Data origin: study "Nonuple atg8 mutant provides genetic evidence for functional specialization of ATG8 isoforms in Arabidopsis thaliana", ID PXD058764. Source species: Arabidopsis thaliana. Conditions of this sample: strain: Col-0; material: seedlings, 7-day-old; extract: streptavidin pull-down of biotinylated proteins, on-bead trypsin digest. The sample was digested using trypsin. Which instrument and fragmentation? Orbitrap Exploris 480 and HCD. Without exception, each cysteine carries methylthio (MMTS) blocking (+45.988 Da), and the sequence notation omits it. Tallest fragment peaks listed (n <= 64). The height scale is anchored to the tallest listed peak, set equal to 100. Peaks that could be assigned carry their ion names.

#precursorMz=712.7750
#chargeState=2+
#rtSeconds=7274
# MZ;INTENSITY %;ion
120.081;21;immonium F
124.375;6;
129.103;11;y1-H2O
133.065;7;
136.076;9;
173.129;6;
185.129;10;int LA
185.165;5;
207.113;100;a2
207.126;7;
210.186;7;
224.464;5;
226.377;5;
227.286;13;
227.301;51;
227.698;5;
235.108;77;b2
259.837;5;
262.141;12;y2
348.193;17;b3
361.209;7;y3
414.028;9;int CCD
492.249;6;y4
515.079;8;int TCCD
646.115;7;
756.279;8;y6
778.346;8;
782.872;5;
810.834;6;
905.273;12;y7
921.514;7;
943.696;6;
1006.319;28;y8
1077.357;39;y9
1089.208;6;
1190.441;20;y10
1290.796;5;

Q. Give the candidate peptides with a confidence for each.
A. SFLATCCDMVDK
Match confidence: near certain

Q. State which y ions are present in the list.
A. y2, y3, y4, y6, y7, y8, y9 and y10.

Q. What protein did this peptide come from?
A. Protein REBELOTE (RBL, Q0WVH0), residues 112 to 123; number of other genes with the same peptide: 2.